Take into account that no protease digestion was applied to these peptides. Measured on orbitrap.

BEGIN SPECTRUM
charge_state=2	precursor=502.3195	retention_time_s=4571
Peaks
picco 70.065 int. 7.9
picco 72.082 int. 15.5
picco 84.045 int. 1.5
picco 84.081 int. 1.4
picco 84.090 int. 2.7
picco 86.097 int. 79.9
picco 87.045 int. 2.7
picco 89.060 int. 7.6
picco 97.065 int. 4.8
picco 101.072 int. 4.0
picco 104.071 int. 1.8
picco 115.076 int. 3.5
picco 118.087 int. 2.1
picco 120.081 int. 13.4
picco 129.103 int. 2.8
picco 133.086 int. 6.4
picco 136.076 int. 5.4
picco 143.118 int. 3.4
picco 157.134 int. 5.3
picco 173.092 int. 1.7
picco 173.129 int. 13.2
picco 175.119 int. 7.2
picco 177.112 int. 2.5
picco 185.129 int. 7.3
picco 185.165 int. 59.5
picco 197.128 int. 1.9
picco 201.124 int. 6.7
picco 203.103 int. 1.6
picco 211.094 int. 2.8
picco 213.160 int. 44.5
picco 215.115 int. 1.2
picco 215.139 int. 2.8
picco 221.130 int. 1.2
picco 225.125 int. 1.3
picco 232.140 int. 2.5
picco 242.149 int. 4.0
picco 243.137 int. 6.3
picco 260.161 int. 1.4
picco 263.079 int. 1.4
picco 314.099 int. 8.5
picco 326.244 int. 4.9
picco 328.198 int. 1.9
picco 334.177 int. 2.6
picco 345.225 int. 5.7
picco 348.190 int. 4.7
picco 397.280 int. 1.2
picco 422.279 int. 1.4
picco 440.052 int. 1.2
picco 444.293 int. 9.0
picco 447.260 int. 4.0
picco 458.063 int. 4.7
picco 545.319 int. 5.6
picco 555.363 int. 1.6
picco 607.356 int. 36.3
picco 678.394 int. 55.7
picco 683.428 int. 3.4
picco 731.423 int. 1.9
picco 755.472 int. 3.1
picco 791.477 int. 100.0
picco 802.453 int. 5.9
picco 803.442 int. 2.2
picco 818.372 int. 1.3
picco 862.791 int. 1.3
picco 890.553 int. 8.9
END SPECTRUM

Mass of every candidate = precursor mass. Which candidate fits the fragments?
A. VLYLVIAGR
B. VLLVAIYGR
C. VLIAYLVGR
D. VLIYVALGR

C.

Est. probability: 90%
Competing matches: VLIAYVLGR, 10%
Assigned peaks (top candidate):
- y1, 175.119
- y2, 232.140
- y4, 444.293
- y5, 607.356
- y6, 678.394
- y7, 791.477
- b2, 213.160
- b3, 326.244
- b4, 397.280
- y2-NH3, 215.115
- a2, 185.165
- int IA-CO, 157.134
- int IA, 185.129
- int IAY, 348.190
- int AYLV, 447.260
- imm(V), 72.082
- imm(L/I), 86.097
- imm(Y), 136.076